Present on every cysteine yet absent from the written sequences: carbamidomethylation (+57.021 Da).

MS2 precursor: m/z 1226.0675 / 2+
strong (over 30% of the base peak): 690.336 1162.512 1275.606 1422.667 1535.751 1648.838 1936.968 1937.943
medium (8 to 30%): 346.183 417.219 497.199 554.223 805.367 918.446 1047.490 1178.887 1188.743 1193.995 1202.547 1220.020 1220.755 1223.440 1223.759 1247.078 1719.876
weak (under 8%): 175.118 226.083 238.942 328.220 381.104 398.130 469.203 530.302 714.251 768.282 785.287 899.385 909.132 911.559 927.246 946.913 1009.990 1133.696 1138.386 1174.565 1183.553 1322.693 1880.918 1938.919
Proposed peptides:
1) ENDGVGCAILFIDEIDCIAGNR	99%
Formula: C102H163N29O37S2
Error: -0.1 ppm
Explained intensity: 67%
Organism: Giardia intestinalis
Measured neutral mass: 2450.120 Da
Stretches of unproven order: E1-C7, G20-N21
Fragment ions: y(12) at 1422.667, y(13) at 1535.751, y(11) at 1275.606, y(10) at 1162.512, y(14) at 1648.838, y(6) at 690.336, y(4) at 417.219, y(9) at 1047.490, y(15) at 1719.876, y(8) at 918.446, y(3) at 346.183, b(5)-H2O at 497.199, b(6)-H2O at 554.223, y(7) at 805.367, b(4)-H2O at 398.130, b(7)-H2O at 714.251, y(5) at 530.302, b(8)-H2O at 785.287, y(18)-NH3++ at 1009.990, b(2)-H2O at 226.083, y(1) at 175.118

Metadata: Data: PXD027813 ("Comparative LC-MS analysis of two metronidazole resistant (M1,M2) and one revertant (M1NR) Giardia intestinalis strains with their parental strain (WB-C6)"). Organism of origin: Giardia lamblia ATCC 50803. Conditions of this sample: material: trophozoite cells; medium: TYI-S-33; strain: WB-C6; genotype: parental, metronidazole sensitive. Enzyme used for proteolysis: trypsin. The instrument in this experiment was Q Exactive Plus; ions were fragmented by HCD.